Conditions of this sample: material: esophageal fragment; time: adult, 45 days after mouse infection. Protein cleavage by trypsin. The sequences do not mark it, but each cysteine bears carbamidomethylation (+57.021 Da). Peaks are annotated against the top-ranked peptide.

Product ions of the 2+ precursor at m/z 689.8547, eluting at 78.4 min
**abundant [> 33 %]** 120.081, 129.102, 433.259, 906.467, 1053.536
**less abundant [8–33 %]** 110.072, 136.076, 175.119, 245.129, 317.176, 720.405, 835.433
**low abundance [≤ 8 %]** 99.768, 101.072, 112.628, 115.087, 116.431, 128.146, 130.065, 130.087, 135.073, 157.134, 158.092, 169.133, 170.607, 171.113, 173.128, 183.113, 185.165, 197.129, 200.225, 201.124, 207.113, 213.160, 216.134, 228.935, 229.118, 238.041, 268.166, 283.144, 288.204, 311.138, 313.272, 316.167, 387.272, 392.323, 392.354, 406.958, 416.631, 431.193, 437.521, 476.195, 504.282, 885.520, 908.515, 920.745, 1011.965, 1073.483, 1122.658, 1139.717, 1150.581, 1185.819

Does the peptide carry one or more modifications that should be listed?
No modifications to list.

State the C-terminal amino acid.
Arginine, written R.

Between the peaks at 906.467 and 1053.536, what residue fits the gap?
The spacing comes out at 147.069. That corresponds to phenylalanine (F), residue mass 147.068.

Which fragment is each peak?
y1: 175.119
y2: 288.204
y3: 387.272
y6: 720.405
y7: 835.433
y8: 906.467
y9: 1053.536
y10: 1150.581
b2: 229.118
y1-NH3: 158.092
a2: 201.124
int. PFA: 316.167
int. DPFA: 431.193
immonium F: 120.081

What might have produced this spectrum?
LDPFADFADVLR
Match confidence: firm

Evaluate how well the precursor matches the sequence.
Error +1.4 ppm vs. calculated m/z 689.8537.

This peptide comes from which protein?
Serine/threonine kinase (A0A3Q0KFH0), residues 1214 to 1225.